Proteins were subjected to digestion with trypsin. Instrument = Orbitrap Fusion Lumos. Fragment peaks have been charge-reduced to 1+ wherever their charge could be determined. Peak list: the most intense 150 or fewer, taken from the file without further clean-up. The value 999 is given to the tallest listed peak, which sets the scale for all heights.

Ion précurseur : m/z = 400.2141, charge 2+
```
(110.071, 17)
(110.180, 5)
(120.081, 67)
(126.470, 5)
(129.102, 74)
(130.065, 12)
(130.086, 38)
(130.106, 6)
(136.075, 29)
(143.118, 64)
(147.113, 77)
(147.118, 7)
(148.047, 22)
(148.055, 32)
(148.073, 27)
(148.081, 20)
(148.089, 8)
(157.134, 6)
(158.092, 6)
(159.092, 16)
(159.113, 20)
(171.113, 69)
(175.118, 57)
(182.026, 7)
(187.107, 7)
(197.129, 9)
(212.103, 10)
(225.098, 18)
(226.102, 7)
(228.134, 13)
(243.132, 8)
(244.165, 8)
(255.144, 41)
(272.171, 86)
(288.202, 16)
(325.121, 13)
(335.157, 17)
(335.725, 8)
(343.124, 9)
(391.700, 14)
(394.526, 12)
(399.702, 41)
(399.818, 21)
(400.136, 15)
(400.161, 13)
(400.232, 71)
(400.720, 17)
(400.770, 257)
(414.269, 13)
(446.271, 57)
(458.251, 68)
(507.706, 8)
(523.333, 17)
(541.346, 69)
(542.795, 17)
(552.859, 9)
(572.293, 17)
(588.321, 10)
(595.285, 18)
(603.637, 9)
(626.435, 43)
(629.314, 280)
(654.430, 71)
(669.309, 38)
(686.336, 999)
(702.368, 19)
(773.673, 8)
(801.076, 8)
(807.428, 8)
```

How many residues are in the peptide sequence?
The peptide has 7 residues.

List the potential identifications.
LGGNWPR (confident, 99%)

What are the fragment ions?
175.118 y1, 272.171 y2, 458.251 y3, 572.293 y4, 629.314 y5, 686.336 y6, 171.113 b2, 228.134 b3, 158.092 y1-17, 255.144 y2-17, 669.309 y6-17, 335.157 y6-17^2+, 143.118 a2, 391.700 parent-17^2+, 159.092 immonium W

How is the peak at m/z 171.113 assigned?
Ion: b2. m/z: 171.113. Corresponds to the first 2 residues (LG), charge 1+.